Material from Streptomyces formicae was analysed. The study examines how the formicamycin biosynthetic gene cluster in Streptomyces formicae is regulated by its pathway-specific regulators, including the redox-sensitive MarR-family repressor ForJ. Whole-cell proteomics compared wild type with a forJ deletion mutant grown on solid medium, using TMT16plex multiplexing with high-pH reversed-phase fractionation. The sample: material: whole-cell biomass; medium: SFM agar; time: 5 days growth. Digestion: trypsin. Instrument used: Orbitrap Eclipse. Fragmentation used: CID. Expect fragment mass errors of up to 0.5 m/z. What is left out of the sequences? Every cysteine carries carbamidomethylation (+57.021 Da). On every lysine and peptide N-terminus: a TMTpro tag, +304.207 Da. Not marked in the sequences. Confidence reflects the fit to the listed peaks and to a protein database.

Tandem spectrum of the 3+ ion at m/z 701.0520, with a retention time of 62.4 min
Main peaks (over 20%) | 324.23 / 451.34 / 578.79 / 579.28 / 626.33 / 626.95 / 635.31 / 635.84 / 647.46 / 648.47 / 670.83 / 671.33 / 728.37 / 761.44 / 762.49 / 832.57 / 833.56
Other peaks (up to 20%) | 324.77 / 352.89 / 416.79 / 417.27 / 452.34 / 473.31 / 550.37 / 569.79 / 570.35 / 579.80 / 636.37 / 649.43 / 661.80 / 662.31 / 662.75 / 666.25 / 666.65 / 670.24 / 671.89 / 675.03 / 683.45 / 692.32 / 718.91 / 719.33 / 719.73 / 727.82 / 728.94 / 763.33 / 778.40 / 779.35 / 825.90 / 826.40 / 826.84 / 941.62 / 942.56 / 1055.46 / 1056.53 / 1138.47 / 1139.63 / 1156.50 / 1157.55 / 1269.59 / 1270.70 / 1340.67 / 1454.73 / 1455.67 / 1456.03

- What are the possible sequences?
  1. GDATEYNTIAGGPVK, confident, 99%

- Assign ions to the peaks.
  451.34: y1
550.37: y2
647.46: y3
324.23: y3^2
352.89: y4^2
761.44: y5
832.57: y6
416.79: y6^2
473.31: y7^2
662.75: y10^2
778.40: b5
941.62: b6
1055.46: b7
1156.50: b8
578.79: b8^2
1269.59: b9
635.31: b9^2
1340.67: b10
671.33: b10^2
1454.73: b12
727.82: b12^2
826.40: b14^2
1138.47: b8-H2O
569.79: b8-H2O^2
626.33: b9-H2O^2
452.34: y1 M+1
762.49: y5 M+1
779.35: b5 M+1
1056.53: b7 M+1
1157.55: b8 M+1